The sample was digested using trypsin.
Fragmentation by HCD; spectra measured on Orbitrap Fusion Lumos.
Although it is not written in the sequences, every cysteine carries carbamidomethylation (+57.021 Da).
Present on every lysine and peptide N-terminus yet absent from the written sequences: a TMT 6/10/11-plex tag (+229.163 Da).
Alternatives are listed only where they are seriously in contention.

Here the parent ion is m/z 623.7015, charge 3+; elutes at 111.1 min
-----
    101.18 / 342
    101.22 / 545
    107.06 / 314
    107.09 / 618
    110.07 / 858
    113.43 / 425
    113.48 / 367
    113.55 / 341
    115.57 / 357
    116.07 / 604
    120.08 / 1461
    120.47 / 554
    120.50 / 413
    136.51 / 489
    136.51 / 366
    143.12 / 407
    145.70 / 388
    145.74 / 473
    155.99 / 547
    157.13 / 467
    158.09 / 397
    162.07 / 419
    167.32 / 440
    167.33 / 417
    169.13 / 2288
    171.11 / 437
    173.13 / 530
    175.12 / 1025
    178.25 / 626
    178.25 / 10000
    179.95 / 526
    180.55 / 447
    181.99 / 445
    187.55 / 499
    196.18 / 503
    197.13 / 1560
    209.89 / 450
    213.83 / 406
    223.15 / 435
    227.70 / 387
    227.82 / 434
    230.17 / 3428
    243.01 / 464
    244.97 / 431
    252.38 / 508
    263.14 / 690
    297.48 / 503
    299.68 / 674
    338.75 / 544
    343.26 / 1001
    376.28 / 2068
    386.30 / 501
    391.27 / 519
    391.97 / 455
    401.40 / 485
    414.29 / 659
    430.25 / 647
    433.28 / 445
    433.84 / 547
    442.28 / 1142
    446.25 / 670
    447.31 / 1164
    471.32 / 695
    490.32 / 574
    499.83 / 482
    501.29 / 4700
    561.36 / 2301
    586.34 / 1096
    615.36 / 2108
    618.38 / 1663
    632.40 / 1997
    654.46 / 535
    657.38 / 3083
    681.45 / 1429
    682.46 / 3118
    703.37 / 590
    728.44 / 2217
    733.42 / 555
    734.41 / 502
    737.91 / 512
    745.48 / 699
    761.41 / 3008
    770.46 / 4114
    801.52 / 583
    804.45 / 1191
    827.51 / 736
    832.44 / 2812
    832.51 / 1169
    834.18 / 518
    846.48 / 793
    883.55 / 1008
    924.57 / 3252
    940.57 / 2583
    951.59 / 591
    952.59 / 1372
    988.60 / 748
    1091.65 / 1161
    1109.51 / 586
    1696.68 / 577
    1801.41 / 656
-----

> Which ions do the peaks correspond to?
y1+ +R 175.12
y6+ 615.36
y7+ +L 728.44
y8+ +V 827.51
y9+ +P 924.57
b2+ +EA 430.25
b3+ +A 501.29
b5+ +PY 761.41
b6+ +A 832.44
y1-NH3+ 158.09
a5+ 733.42
a6+ 804.45
tag ion 230.17

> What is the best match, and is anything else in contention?
EAAPYAIPVLGVNLGR - 99%

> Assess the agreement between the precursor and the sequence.
The deviation from the calculated m/z of 623.6980 is +5.6 ppm.

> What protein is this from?
NAD kinase (nadK, B8FQ43), residues 63 to 78.